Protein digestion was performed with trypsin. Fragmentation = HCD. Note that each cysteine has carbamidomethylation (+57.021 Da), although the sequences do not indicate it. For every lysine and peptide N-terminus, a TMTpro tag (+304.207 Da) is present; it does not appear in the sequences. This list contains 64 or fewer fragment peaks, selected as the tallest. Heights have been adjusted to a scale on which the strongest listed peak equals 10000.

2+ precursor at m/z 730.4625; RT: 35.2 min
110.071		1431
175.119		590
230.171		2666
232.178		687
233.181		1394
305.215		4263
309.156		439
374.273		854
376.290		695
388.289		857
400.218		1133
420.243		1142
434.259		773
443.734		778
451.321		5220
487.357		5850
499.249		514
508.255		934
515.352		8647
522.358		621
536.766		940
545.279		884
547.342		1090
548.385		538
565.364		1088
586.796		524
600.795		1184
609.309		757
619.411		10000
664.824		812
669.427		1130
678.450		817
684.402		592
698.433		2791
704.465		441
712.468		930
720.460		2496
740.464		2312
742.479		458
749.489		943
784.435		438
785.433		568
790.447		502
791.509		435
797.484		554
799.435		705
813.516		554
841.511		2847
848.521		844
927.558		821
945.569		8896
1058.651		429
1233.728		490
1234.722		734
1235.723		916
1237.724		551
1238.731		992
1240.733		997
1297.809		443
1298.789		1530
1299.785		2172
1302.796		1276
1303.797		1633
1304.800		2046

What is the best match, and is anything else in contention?
PLPGATPAK
Confidence: 0.99
Not ruled out: n/a

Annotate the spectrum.
451.321 = y1; 522.358 = y2; 619.411 = y3; 720.460 = y4; 848.521 = y6; 945.569 = y7; 1058.651 = y8; 515.352 = b2; 669.427 = b4; 740.464 = b5; 841.511 = b6; 927.558 = y7-H2O; 374.273 = a1; 487.357 = a2; 712.468 = a5; 813.516 = a6; 305.215 = tag ion

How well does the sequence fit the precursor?
With a calculated m/z of 730.4600, the error comes to +3.4 ppm.

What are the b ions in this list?
b2, b4, b5 and b6.

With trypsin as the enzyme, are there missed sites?
Count: 0.

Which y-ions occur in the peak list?
y1, y2, y3, y4, y6, y7 and y8.